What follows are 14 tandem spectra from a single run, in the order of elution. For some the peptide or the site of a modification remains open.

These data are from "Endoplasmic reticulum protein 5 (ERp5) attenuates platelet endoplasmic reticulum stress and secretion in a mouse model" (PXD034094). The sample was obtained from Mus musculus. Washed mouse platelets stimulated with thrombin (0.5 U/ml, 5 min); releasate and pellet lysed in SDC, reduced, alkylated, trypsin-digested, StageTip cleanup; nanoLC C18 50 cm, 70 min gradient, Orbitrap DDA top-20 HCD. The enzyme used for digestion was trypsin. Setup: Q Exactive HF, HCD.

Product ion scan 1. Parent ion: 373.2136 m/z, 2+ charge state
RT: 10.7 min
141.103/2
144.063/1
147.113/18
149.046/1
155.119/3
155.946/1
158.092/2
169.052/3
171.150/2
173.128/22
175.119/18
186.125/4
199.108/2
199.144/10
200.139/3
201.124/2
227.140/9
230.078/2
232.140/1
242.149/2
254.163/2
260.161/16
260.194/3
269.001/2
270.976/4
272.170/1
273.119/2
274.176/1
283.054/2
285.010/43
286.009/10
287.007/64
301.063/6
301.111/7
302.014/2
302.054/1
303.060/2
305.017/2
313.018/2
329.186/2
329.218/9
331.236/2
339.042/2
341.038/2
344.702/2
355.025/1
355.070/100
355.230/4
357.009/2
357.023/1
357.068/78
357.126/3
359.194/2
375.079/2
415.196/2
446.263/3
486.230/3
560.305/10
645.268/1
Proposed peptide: GKNDAIK (prob. 0.80) / other (prob. 0.20)
Precursor neutral mass: 744.413 Da
Matched peaks: 147.113 y1 | 186.125 b2 | 260.194 y2 | 272.170 a3 | 331.236 y3 | 344.702 y6++ | 415.196 b4 | 446.263 y4 | 486.230 b5 | 560.305 y5

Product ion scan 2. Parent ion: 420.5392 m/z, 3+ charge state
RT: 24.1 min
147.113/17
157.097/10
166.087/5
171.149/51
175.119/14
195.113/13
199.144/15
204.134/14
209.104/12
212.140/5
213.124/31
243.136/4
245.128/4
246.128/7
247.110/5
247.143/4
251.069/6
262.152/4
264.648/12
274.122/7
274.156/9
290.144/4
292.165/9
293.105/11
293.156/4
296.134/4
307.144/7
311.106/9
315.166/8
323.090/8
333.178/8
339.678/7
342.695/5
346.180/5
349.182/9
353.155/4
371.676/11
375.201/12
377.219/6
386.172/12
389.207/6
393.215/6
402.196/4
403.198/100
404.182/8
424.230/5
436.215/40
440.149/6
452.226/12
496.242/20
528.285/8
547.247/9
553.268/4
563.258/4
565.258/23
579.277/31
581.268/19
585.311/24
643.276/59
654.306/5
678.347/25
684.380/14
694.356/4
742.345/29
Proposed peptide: AHSGVELESSSR with an M+1 precursor (prob. 0.99)
Bonds covered: 10 of 11
Precursor neutral mass: 1258.596 Da (M+1 peak)
Matched peaks: 166.087 y3-H2O++ | 175.119 y1 | 209.104 b2 | 245.128 y2-NH3 | 262.152 y2 | 274.122 y5-H2O++ | 296.134 b3 | 339.678 y6++ | 349.182 y3 | 353.155 b4 | 403.198 b8-H2O++ | 424.230 a5 | 436.215 y4 | 452.226 b5 | 547.247 y5-H2O | 563.258 b6-H2O | 565.258 y5 | 581.268 b6 | 678.347 y6 | 694.356 b7

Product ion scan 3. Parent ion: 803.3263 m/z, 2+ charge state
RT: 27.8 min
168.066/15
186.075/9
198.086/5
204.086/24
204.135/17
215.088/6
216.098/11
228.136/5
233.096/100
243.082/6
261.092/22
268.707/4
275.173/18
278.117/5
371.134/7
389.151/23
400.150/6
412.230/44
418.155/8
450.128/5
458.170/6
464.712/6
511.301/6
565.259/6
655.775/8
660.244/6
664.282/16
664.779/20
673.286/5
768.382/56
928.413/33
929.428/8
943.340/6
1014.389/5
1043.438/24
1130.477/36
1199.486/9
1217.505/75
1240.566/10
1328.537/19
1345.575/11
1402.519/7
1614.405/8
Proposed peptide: C(+57.02)VQ(+0.98)SSDC(+57.02)PC(+57.02)VHAGK (prob. 0.90)
Mass error: -0.1 ppm
Bonds covered: 9 of 13
Precursor neutral mass: 1604.638 Da
Matched peaks: 204.135 y2 | 275.173 y3 | 371.134 b3-H2O | 389.151 b3 | 412.230 y4 | 450.128 internal SSDC(+57.02) | 458.170 b4-H2O | 464.712 y8++ | 511.301 y5 | 565.259 internal PC(+57.02)VHA | 664.779 y12-H2O++ | 768.382 y7 | 928.413 y8 | 1043.438 y9 | 1130.477 y10 | 1199.486 y11-H2O | 1217.505 y11 | 1328.537 y12-H2O | 1402.519 b12

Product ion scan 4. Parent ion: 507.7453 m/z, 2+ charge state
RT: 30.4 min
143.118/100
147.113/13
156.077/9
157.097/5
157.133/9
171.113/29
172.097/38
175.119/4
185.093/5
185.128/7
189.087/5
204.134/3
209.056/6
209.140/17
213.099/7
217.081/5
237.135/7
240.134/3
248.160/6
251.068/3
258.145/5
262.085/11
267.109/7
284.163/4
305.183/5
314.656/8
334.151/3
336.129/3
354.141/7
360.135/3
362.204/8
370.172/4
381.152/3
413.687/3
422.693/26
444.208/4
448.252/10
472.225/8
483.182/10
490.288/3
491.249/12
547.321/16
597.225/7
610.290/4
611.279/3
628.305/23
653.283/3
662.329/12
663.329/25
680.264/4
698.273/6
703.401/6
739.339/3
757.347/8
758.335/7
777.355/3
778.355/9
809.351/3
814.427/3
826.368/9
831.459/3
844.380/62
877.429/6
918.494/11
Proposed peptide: AVSEHENTK (prob. 0.99)
Mass error: -1.7 ppm
Bonds covered: 8 of 8
Precursor neutral mass: 1013.476 Da
Matched peaks: 143.118 a2 | 147.113 y1 | 171.113 b2 | 189.087 internal SE-CO | 217.081 internal SE | 240.134 b3-H2O | 248.160 y2 | 258.145 b3 | 267.109 internal EH | 314.656 y5++ | 336.129 internal SEH-H2O | 354.141 internal SEH | 362.204 y3 | 370.172 y6-H2O++ | 381.152 internal HEN | 413.687 y7-H2O++ | 422.693 y7++ | 472.225 y8++ | 483.182 internal SEHE | 491.249 y4 | 610.290 y5-H2O | 611.279 y5-NH3 | 628.305 y5 | 653.283 b6 | 739.339 y6-H2O | 757.347 y6 | 826.368 y7-H2O | 844.380 y7

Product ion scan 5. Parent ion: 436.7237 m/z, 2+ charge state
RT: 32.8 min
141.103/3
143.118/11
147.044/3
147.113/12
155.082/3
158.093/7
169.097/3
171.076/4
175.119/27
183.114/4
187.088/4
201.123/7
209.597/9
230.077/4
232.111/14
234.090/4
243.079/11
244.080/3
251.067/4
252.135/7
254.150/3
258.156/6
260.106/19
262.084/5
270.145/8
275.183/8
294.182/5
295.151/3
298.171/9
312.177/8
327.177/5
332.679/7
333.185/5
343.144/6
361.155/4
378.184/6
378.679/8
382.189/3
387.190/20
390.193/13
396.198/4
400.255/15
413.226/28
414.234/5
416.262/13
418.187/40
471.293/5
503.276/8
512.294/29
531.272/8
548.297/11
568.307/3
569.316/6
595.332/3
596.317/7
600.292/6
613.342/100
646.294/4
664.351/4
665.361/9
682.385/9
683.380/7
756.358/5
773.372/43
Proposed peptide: VC(+57.02)TVTHR (prob. 0.99)
Mass error: -0.7 ppm
Bonds covered: 6 of 6
Precursor neutral mass: 871.433 Da
Matched peaks: 158.093 y1-NH3 | 175.119 y1 | 183.114 internal TV-H2O | 201.123 internal TV | 232.111 a2 | 234.090 internal C(+57.02)T-CO | 260.106 b2 | 262.084 internal C(+57.02)T | 295.151 y2-NH3 | 298.171 y5-H2O++ | 312.177 y2 | 343.144 b3-H2O | 361.155 b3 | 378.184 y6-H2O++ | 378.679 y6-NH3++ | 387.190 y6++ | 396.198 y3-NH3 | 413.226 y3 | 512.294 y4 | 595.332 y5-H2O | 596.317 y5-NH3 | 613.342 y5 | 773.372 y6

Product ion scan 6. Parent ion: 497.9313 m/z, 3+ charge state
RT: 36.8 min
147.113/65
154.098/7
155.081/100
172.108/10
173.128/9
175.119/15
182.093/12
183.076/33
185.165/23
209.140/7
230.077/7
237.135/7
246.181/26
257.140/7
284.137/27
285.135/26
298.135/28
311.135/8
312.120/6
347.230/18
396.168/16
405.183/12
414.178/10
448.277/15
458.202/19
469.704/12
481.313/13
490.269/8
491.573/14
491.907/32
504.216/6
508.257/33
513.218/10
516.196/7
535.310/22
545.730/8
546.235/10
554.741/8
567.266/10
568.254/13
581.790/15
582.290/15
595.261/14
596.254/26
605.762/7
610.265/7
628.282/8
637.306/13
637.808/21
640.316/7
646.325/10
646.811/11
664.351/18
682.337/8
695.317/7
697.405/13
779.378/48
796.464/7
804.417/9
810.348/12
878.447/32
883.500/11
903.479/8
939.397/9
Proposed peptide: VINDFVEK(+57.02)GTQGK (prob. 0.25) / VINDFVE(+57.02)KGTQGK (prob. 0.10) / other (prob. 0.65)
Precursor neutral mass: 1490.772 Da
Matched peaks for the first candidate: 147.113 y1 | 185.165 a2 | 490.269 y5 | 640.316 y11++ | 804.417 y7 | 903.479 y8

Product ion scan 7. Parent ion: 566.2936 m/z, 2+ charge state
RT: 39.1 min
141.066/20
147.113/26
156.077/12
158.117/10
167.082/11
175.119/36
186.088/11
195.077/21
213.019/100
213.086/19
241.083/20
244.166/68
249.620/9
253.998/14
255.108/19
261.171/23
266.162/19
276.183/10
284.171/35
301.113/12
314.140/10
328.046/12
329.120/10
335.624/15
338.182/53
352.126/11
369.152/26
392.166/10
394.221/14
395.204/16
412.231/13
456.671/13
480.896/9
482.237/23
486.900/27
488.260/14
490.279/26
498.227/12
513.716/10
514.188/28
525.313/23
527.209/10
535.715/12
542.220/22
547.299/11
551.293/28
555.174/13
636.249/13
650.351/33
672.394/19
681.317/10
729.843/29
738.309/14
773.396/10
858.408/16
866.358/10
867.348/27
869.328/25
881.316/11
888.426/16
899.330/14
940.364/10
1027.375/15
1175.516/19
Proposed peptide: (+26.02)-GGNNLVSGYPK (prob. 0.85) / other (prob. 0.15)
Mass error: +0.6 ppm
Bonds covered: 6 of 10
Precursor neutral mass: 1130.573 Da
Matched peaks: 141.066 b2 | 147.113 y1 | 244.166 y2 | 255.108 b3 | 352.126 b4-NH3 | 369.152 b4 | 482.237 b5 | 650.351 y6 | 888.426 b9

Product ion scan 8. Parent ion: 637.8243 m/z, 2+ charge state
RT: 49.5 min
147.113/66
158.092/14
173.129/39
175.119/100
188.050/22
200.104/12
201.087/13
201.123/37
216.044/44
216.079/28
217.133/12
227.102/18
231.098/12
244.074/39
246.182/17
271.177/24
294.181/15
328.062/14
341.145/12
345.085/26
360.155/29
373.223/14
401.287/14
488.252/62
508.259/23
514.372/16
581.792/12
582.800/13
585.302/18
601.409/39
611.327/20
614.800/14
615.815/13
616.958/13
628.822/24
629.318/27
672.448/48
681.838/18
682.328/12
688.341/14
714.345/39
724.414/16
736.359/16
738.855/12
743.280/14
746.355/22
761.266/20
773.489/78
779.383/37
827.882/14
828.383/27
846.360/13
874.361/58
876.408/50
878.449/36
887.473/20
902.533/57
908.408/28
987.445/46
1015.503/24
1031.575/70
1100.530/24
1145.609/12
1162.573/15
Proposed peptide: no reliable match
Precursor neutral mass: 1273.634 Da

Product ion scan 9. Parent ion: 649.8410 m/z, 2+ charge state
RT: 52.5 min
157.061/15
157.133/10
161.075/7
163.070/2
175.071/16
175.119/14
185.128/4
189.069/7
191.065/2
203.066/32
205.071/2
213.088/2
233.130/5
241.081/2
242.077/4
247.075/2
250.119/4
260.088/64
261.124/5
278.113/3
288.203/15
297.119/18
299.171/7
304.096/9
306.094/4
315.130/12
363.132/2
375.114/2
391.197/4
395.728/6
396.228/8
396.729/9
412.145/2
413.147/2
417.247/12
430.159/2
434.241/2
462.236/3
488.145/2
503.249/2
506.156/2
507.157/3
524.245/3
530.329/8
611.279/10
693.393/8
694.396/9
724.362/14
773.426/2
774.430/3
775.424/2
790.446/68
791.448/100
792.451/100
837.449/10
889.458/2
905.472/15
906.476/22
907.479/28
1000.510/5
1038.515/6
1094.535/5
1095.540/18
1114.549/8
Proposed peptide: AINYLISGYQ(+0.98)R (prob. 0.90)
Mass error: +0.6 ppm
Bonds covered: 7 of 10
Precursor neutral mass: 1297.667 Da
Matched peaks: 157.133 a2 | 175.119 y1 | 185.128 b2 | 299.171 b3 | 434.241 a4 | 462.236 b4 | 524.245 y4 | 611.279 y5 | 724.362 y6 | 837.449 y7 | 1000.510 y8 | 1114.549 y9

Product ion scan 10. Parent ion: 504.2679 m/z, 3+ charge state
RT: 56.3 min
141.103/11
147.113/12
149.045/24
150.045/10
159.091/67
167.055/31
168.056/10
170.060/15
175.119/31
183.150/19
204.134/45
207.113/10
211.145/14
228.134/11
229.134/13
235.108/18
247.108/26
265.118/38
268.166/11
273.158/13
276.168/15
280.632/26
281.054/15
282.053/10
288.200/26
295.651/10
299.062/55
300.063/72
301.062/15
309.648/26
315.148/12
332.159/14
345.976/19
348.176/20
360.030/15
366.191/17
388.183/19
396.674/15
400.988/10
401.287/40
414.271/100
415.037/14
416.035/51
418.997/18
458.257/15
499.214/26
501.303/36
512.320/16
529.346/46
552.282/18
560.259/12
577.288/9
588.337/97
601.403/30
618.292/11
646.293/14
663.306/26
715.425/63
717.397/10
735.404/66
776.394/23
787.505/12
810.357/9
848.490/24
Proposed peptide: SK(+57.02)DFQLFSSPLGK (prob. 0.50) / (+57.02)-SKDFQLFSSPLGK (prob. 0.20) / other (prob. 0.30)
Precursor neutral mass: 1509.782 Da
Matched peaks for the first candidate: 147.113 y1 | 204.134 y2 | 268.166 internal PLG | 273.158 b2 | 332.159 b5++ | 388.183 b3 | 414.271 y4 | 501.303 y5 | 588.337 y6 | 663.306 b5 | 717.397 y7-H2O | 735.404 y7 | 776.394 b6 | 848.490 y8

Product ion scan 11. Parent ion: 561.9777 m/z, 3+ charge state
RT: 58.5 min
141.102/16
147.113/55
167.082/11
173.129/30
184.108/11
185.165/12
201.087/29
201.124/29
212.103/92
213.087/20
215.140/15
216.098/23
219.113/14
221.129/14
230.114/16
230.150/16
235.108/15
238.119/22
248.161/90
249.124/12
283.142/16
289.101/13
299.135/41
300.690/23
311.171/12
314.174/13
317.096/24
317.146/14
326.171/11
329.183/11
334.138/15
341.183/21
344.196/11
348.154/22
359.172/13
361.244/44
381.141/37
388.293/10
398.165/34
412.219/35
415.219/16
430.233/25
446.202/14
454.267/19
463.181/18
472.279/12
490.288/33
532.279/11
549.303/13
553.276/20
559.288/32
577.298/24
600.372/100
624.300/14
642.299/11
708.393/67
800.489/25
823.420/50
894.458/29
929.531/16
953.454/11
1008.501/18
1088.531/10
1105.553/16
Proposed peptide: APDLSGTLESIPDKLK (prob. 0.85) / other (prob. 0.15)
Mass error: +1.3 ppm
Bonds covered: 5 of 15
Precursor neutral mass: 1682.911 Da
Matched peaks: 141.102 a2 | 147.113 y1 | 300.690 y5++ | 388.293 y3 | 600.372 y5 | 624.300 b7-H2O | 800.489 y7 | 929.531 y8 | 953.454 b10-H2O

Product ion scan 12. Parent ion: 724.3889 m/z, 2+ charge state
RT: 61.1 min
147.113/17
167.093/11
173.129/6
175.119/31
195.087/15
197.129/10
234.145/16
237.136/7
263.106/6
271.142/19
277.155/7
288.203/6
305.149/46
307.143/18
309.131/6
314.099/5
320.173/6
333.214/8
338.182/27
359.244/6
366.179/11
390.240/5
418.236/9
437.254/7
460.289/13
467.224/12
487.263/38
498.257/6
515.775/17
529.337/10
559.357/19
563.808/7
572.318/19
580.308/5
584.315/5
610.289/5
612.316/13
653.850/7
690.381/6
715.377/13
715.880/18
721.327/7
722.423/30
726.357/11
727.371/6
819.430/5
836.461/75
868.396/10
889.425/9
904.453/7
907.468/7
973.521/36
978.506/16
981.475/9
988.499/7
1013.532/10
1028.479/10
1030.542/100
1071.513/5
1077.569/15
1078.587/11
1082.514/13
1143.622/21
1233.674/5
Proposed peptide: (+27.99)-LYLGHNYVTAIR (prob. 0.90)
Mass error: +0.9 ppm
Bonds covered: 11 of 11
Precursor neutral mass: 1446.763 Da
Matched peaks: 167.093 internal GH-CO | 175.119 y1 | 195.087 internal GH | 277.155 a2 | 288.203 y2 | 305.149 b2 | 309.131 internal GHN | 359.244 y3 | 390.240 a3 | 418.236 b3 | 460.289 y4 | 487.263 y8++ | 515.775 y9++ | 559.357 y5 | 563.808 y10-NH3++ | 572.318 y10++ | 612.316 b5 | 653.850 y11++ | 715.377 prec-H2O++ | 715.880 prec-NH3++ | 722.423 y6 | 726.357 b6 | 819.430 y7-NH3 | 836.461 y7 | 889.425 b7 | 973.521 y8 | 988.499 b8 | 1030.542 y9 | 1071.513 b9-H2O | 1143.622 y10

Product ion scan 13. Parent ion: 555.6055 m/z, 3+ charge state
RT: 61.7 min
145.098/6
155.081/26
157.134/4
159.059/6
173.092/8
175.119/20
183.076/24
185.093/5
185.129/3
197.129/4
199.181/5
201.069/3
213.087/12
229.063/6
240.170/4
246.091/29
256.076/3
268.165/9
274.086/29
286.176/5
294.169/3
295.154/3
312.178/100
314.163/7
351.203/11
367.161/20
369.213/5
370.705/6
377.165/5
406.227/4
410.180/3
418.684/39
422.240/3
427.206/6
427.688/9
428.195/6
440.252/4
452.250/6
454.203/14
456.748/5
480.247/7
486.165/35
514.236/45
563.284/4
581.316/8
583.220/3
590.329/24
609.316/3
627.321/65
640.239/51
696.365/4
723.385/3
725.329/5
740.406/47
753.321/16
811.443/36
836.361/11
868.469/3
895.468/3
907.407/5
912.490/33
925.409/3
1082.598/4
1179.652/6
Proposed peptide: (+26.02)-C(+57.02)SPDPGLTALLSDHR (prob. 0.90)
Mass error: -2.5 ppm
Bonds covered: 12 of 14
Precursor neutral mass: 1663.795 Da
Matched peaks: 145.098 internal TA-CO | 155.081 internal PG | 157.134 internal AL-CO | 159.059 a1 | 173.092 internal TA | 175.119 y1 | 185.093 internal SP | 185.129 internal AL | 213.087 internal PD | 246.091 a2 | 256.076 b2-H2O | 268.165 internal PGL | 274.086 b2 | 286.176 internal LTA | 294.169 y2-H2O | 295.154 y2-NH3 | 312.178 y2 | 314.163 y5++ | 367.161 internal PDPG | 369.213 internal PGLT | 370.705 y6++ | 406.227 y7++ | 410.180 y3-NH3 | 427.206 y3 | 440.252 internal PGLTA | 456.748 y8++ | 480.247 internal PDPGL | 486.165 b4 | 514.236 y4 | 583.220 b5 | 590.329 y11++ | 609.316 y5-H2O | 627.321 y5 | 640.239 b6 | 696.365 y13++ | 723.385 y6-NH3 | 725.329 a7 | 740.406 y6 | 753.321 b7 | 811.443 y7 | 836.361 b8-H2O | 895.468 y8-NH3 | 912.490 y8 | 925.409 b9 | 1082.598 y10 | 1179.652 y11

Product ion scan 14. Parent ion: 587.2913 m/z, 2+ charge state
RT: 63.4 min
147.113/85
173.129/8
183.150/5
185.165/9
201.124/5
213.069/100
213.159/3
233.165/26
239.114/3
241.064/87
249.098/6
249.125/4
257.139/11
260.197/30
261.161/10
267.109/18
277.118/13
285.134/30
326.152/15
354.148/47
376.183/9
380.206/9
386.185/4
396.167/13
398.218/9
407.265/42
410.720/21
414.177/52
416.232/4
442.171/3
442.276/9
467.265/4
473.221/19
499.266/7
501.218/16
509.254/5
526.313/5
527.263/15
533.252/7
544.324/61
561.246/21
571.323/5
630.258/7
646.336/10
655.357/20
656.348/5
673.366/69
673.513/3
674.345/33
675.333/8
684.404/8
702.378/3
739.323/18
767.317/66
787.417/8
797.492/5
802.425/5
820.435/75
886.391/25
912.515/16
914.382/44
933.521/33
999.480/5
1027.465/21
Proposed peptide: C(+39.99)PLFEHFLK (prob. 0.75) / other (prob. 0.25)
Precursor neutral mass: 1172.568 Da
Matched peaks: 147.113 y1 | 213.069 a2 | 233.165 internal LF-CO | 239.114 internal EH-CO | 241.064 b2 | 249.098 internal EH-H2O | 249.125 internal FE-CO | 257.139 internal HF-CO | 260.197 y2 | 261.161 internal LF | 267.109 internal EH | 277.118 internal FE | 285.134 internal HF | 326.152 a3 | 354.148 b3 | 396.167 internal FEH-H2O | 398.218 internal HFL | 407.265 y3 | 410.720 y6++ | 414.177 internal FEH | 467.265 y7++ | 473.221 a4 | 501.218 b4 | 526.313 y4-H2O | 527.263 internal LFEH | 544.324 y4 | 561.246 internal FEHF | 630.258 b5 | 655.357 y5-H2O | 673.366 y5 | 739.323 a6 | 767.317 b6 | 802.425 y6-H2O | 820.435 y6 | 886.391 a7 | 914.382 b7 | 933.521 y7 | 999.480 a8 | 1027.465 b8